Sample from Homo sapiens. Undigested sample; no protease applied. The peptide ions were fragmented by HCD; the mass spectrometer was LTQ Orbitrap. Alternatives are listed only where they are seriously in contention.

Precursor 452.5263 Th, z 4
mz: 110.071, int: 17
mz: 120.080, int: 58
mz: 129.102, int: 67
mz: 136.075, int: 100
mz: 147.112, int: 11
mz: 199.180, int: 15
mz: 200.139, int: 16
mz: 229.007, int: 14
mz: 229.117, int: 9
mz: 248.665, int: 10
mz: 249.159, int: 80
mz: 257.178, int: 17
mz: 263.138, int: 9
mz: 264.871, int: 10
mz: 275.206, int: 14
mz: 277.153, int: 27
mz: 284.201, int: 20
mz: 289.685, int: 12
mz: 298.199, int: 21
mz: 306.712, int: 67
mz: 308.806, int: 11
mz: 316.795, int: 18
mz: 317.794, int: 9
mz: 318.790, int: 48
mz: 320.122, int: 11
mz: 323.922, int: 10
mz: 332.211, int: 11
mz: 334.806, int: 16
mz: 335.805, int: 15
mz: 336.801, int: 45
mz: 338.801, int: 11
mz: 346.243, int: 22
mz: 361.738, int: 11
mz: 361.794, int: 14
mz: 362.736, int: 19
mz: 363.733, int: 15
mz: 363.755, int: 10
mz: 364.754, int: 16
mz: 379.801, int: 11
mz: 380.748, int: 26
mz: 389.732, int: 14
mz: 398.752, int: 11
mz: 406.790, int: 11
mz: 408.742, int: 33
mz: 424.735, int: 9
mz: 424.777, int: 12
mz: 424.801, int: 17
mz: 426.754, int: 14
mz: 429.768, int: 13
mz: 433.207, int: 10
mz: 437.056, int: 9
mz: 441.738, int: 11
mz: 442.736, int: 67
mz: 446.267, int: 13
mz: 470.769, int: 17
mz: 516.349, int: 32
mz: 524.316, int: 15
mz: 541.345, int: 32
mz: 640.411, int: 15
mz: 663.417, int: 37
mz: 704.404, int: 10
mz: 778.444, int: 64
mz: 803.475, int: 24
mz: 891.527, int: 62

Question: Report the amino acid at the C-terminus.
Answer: Residue: lysine (K).

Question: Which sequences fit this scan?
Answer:
1. KKGNLVYIIDFGLAKK	very strong, 99%

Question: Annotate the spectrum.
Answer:
Imm-F: 120.080
b2^2: 129.102
Imm-Y: 136.075
y1: 147.112
y2: 275.206
internal-DFG: 320.122
y6^2: 332.211
y3: 346.243
internal-IDFG: 433.207
y8^2: 446.267
y5: 516.349
b5-17: 524.316
b5: 541.345
b6: 640.411
y6: 663.417
y7: 778.444
b7: 803.475
y8: 891.527